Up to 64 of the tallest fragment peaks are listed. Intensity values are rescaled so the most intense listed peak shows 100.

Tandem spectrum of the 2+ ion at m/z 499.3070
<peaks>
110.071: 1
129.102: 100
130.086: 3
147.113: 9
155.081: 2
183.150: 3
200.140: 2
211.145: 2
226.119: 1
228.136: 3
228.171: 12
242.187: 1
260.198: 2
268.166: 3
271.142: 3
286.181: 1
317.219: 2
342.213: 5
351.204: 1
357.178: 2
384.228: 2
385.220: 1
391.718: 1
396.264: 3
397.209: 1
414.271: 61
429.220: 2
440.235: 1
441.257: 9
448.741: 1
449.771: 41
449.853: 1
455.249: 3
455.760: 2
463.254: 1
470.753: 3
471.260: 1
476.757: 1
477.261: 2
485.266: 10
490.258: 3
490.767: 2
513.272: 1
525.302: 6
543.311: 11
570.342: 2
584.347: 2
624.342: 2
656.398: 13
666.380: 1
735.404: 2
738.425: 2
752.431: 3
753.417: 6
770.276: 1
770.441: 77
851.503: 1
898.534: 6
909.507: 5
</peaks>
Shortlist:
* VKNIEPGLK (99%)
Theoretical neutral mass: 996.5968 Da | Bond coverage: 8 of 8 | From protein: Ribonuclease G (Amuc_0541, B2UP09) | Protein positions: 47-55 | Organism: Akkermansia muciniphila | Residues the ladder does not order: none
Peaks accounted for: 147.113 (y1), 260.198 (y2), 317.219 (y3), 414.271 (y4), 543.311 (y5), 656.398 (y6), 770.441 (y7), 898.534 (y8), 449.771 (y8^2), 228.171 (b2), 342.213 (b3), 584.347 (b5), 738.425 (b7), 851.503 (b8), 129.102 (y1-H2O), 130.086 (y1-NH3), 242.187 (y2-H2O), 525.302 (y5-H2O), 752.431 (y7-H2O), 753.417 (y7-NH3), 441.257 (y8-NH3^2), 211.145 (b2-NH3), 155.081 (internal PG), 200.140 (internal NI-CO), 228.136 (internal NI), 268.166 (internal PGL), 357.178 (internal NIE), 397.209 (internal IEPG)

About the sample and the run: The sample originates from Akkermansia muciniphila ATCC BAA-835. Recorded for this sample: strain: MucT (ATCC BAA-835); material: cells; medium: basal medium; treatment: vehicle control; time: 21 h. Cleaved with trypsin. These are HCD spectra acquired on Orbitrap Exploris 480.